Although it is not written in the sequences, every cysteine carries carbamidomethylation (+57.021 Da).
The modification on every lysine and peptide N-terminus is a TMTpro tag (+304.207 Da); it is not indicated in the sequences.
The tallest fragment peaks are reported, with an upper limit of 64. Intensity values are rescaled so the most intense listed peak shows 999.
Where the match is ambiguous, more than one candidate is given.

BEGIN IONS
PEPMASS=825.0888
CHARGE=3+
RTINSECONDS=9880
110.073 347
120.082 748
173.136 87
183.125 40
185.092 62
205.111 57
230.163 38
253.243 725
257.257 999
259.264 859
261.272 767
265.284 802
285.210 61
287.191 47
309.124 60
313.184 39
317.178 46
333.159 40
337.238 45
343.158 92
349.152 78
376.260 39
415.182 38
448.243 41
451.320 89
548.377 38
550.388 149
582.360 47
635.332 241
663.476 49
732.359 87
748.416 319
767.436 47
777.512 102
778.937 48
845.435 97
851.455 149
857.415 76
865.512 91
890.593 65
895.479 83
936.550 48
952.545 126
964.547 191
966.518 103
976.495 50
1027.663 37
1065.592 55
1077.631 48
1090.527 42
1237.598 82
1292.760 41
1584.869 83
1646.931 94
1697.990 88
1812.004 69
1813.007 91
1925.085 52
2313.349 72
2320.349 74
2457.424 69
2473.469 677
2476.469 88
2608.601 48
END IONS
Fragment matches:
732.359: y7
845.435: y8 +L
976.495: y9 +M
1090.527: y10 +N
1237.598: y11 +F
635.332: b4
748.416: b5 +L
895.479: b6 +F
966.518: b7 +A
1065.592: b8 +V
120.082: immonium F
First choice: GDSALFAVNGFNMLINGGSER
Estimated confidence: 99%
Close rivals: none
Modified residues: only the fixed ones
Formula: C101[13C]7H170N28[15N]2O34S
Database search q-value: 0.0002
Residues the ladder does not order: G1-A4, N9-G10, I15-R21

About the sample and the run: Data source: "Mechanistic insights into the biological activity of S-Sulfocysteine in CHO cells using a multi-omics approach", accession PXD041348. organism=Cricetulus griseus. Conditions of this sample: run type: fraction series; strain: CHO-K1 GS; material: cells; extract: tryptic peptides, high pH reversed-phase fraction; fraction: fraction 4. Peptides were generated by digestion with trypsin. Measurements were performed with timsTOF Pro as the instrument.